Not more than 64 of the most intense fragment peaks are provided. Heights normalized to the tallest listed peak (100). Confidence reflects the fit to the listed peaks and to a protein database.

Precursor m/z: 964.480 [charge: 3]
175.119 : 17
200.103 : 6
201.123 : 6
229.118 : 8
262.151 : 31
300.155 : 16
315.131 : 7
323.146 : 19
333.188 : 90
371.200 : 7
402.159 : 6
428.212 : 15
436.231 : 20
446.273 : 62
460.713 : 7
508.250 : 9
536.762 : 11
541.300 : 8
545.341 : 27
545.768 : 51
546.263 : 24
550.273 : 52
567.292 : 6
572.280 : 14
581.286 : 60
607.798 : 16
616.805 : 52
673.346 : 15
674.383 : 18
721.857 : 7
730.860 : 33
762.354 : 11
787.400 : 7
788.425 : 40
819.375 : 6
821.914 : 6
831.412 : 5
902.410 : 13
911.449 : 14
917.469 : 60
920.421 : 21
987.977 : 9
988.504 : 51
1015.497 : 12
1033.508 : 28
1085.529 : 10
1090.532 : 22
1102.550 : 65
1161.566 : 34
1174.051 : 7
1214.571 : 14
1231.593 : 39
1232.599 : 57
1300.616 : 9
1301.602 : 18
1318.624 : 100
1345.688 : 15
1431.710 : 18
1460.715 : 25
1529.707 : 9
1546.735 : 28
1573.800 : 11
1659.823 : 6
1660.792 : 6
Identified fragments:
m/z 175.119: y1
m/z 200.103: int. GAA
m/z 201.123: int. IS
m/z 229.118: int. LD
m/z 262.151: y2
m/z 300.155: int. ALD
m/z 315.131: int. ENA
m/z 323.146: b3
m/z 333.188: y3
m/z 402.159: int. SENA
m/z 436.231: b4
m/z 446.273: y4
m/z 460.713: b9++
m/z 508.250: b10-H2O++
m/z 536.762: b11-H2O++
m/z 545.341: y5
m/z 545.768: b11++
m/z 550.273: b5
m/z 572.280: b12-H2O++
m/z 581.286: b12++
m/z 607.798: b13-H2O++
m/z 616.805: b13++
m/z 673.346: b14++
m/z 674.383: y6
m/z 721.857: b15-H2O++
m/z 730.860: b15++
m/z 762.354: b7
m/z 787.400: b16++
m/z 788.425: y7
m/z 819.375: b8
m/z 821.914: b17-H2O++
m/z 902.410: b9-H2O
m/z 917.469: y8
m/z 920.421: b9
m/z 987.977: b20++
m/z 988.504: y9
m/z 1015.497: b10-H2O
m/z 1033.508: b10
m/z 1085.529: y10-NH3
m/z 1090.532: b11
m/z 1102.550: y10
m/z 1161.566: b12
m/z 1174.051: b23++
m/z 1231.593: y11
m/z 1232.599: b13
m/z 1300.616: y12-H2O
m/z 1301.602: y12-NH3
m/z 1318.624: y12
m/z 1345.688: b14
m/z 1431.710: y13
m/z 1460.715: b15
m/z 1529.707: y14-NH3
m/z 1546.735: y14
m/z 1573.800: b16
m/z 1659.823: y15
Candidate: ANHINPDGTLGAALDISENAENEVIASR
Reliability: near certain
Modifications: none
Matched intensity: 93%
Measured neutral mass: 2890.418 Da
Order not shown by the fragments: A1-H3, P6-D7

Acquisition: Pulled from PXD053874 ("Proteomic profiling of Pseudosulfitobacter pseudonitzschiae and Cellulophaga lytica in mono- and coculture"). Species in the dataset: Cellulophaga lytica and Pseudosulfitobacter pseudonitzschiae. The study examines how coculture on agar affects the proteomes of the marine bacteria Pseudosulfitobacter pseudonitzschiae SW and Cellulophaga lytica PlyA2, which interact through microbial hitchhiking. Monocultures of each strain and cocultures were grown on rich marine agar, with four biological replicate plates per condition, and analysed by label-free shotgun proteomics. Recorded for this sample: material: cells from agar colonies; medium: RMAR agar (1.2% agar). Protein digestion was performed with trypsin. The instrument in this experiment was Orbitrap Exploris 480; ions were fragmented by HCD.